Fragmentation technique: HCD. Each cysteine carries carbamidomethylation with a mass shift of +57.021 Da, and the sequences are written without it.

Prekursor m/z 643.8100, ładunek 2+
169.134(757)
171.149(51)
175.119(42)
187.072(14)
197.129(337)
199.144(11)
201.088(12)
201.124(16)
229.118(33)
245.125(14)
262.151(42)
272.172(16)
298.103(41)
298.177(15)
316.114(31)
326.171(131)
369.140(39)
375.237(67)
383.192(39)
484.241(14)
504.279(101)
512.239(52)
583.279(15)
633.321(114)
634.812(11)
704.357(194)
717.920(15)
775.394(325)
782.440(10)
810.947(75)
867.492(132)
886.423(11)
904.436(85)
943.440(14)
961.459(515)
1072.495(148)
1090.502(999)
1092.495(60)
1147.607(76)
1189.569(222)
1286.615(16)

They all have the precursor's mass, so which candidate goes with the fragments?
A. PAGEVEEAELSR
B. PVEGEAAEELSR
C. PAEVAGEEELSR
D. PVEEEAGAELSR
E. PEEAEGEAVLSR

B - PVEGEAAEELSR. Per candidate, the matched b and y ions number 7 for A, 16 for B, 6 for C, 9 for D and 4 for E.

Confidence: 90%
Peak identities: 1090.502: y10, 169.134: a2, 961.459: y9, 197.129: b2, 775.394: y7, 1189.569: y11, 704.357: y6, 1072.495: y10-18, 326.171: b3, 633.321: y5, 504.279: y4, 904.436: y8, 375.237: y3, 512.239: b5, 175.119: y1, 262.151: y2, 298.103: EGE-18 internal, 383.192: b4, 229.118: VE internal, 316.114: EGE internal, 201.124: LS internal, 1286.615: p, 583.279: b6, 298.177: a3, 484.241: a5, 245.125: y2-17, 187.072: EG internal, 943.440: y9-18, 201.088: EA internal, 634.812: p-18^2+, 886.423: y8-18